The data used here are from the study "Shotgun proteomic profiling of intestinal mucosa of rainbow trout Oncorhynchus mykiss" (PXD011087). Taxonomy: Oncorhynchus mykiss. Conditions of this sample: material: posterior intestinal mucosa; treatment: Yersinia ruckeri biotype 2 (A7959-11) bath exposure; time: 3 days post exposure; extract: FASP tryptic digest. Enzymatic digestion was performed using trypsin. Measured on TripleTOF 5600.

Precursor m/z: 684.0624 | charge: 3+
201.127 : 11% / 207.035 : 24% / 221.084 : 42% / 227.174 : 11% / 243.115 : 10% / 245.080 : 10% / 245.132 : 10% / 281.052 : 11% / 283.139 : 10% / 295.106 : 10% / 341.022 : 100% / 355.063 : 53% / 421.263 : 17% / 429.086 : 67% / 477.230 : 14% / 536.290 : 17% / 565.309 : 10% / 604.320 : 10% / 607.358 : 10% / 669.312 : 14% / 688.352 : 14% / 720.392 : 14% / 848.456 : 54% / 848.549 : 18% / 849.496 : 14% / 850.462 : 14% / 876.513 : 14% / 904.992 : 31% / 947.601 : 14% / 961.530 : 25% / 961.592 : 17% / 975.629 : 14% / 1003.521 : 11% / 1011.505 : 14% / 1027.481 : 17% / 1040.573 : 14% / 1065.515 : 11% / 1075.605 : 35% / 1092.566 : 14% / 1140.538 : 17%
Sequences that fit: {"LKPRPGQVVNIGAALDFVR": 0.90}
Elemental formula: C93H156N28O24
Calculated mass: 2049.1847 Da
Error: -9.4 ppm
Backbone bonds with an ion: 7 of 18
Ions assigned:
283.14,int. PGQ
421.26,y3
536.29,y4
720.39,y6
848.46,y8
904.99,y17++
961.53,y9
975.63,b9
1075.61,y10